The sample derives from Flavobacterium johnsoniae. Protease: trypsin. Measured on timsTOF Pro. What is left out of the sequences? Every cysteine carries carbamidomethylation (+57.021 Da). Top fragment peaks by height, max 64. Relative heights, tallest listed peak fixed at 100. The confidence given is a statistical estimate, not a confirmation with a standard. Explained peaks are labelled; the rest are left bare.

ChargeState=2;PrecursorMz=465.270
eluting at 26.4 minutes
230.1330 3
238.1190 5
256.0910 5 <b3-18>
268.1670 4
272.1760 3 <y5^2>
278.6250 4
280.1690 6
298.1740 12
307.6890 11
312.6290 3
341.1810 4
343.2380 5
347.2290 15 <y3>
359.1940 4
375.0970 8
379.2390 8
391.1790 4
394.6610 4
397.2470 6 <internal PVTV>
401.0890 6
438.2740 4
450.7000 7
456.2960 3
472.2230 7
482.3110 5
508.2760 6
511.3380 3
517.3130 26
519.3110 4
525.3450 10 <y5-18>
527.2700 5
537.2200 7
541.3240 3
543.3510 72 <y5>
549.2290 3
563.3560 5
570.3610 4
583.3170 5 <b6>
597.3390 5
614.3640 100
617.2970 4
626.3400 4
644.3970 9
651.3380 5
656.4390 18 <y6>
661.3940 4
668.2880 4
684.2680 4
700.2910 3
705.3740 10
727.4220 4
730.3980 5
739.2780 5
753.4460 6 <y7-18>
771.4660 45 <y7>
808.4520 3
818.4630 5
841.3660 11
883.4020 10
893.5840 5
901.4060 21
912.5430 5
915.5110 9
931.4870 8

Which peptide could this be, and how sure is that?
GTDLPVTVK
P(correct): 0.98
Lower-ranked matches: none

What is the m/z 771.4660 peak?
m/z 771.4660 is identified as y7, representing the last 7 residues (DLPVTVK), charge 1+.

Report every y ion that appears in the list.
y3, y5, y6 and y7.